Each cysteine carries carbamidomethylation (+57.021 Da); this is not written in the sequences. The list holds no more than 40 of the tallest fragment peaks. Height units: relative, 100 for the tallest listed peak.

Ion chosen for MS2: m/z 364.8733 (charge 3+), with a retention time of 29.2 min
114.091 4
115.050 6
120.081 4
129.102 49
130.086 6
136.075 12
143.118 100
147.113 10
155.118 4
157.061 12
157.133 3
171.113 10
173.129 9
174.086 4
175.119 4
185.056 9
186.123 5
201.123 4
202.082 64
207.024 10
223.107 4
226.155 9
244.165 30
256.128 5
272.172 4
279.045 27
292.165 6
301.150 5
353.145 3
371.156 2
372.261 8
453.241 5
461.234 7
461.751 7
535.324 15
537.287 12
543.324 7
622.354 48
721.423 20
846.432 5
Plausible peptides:
#1 GISNVSYKPK [near certain]
Modified residues: none
Error: +0.5 ppm
Cleavages seen: 7 of 9
Source protein: Dynein axonemal intermediate chain 7 (DNAI7, Q6TDU7)
Protein's organism: Homo sapiens
Peak annotations:
y1-H2O 129.102
y1-NH3 130.086
immonium Y 136.075
a2 143.118
y1 147.113
b2 171.113
int(IS-CO) 173.129
int(SN-CO) 174.086
int(IS) 201.123
int(SN) 202.082
y2-H2O 226.155
y2 244.165
int(YK) 292.165
int(SNV) 301.150
y3 372.261
b5-H2O 453.241
y8++ 461.751
y4 535.324
y5 622.354
y6 721.423

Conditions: Sample source (organism): Homo sapiens. For these spectra the fragmentation method was HCD.